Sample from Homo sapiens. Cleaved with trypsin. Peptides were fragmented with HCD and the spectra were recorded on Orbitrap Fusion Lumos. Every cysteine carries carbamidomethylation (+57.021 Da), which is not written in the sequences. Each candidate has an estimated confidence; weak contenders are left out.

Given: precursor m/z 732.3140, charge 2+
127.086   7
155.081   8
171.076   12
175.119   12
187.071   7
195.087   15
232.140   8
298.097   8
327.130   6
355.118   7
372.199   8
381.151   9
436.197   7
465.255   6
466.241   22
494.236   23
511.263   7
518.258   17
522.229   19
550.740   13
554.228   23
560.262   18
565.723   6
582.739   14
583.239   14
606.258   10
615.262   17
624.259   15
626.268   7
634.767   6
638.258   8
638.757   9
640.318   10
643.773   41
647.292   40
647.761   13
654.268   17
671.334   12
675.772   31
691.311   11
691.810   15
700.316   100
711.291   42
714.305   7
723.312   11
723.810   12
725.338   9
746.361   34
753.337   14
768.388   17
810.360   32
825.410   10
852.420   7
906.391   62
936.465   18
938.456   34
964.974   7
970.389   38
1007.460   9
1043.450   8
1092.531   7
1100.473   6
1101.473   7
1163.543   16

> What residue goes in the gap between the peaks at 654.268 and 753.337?
For a gap of 99.069, the match is valine (V), with residue mass 99.068.

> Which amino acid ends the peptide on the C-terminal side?
R, that is, arginine.

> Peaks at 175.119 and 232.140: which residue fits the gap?
That is a gap of 57.021, so it matches glycine (G) (residue mass 57.021).

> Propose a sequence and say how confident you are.
IGQ(+0.98)GHCVSGMGM(+15.99)GR
How sure: fairly confident
Lower-ranked matches: IGQ(+0.98)GHCVSGM(+15.99)GMGR [doubtful]
Positional isomers that this scan does not fully resolve.

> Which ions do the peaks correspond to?
175.119 (y1); 232.140 (y2); 436.197 (y4); 624.259 (y6); 711.291 (y7); 810.360 (y8); 970.389 (y9); 554.228 (y10 2+); 582.739 (y11 2+); 675.772 (y13 2+); 494.236 (b5); 654.268 (b6); 753.337 (b7); 372.199 (y4-CH4SO); 560.262 (y6-CH4SO); 647.292 (y7-CH4SO); 746.361 (y8-CH4SO); 906.391 (y9-CH4SO); 1043.450 (y10-CH4SO); 522.229 (y10-CH4SO 2+); 1100.473 (y11-CH4SO); 550.740 (y11-CH4SO 2+); 638.258 (y12-H2O 2+); 643.773 (y13-CH4SO 2+); 466.241 (a5); 626.268 (a6); 725.338 (a7); 700.316 (parent-CH4SO 2+); 723.312 (parent-H2O 2+); 355.118 (int(GHC)); 381.151 (int(GQ(+0.98)GH)); 583.239 (y11 2+ M+1); 638.757 (y12-H2O 2+ M+1); 723.810 (parent-H2O 2+ M+1); 1101.473 (y11-CH4SO M+1)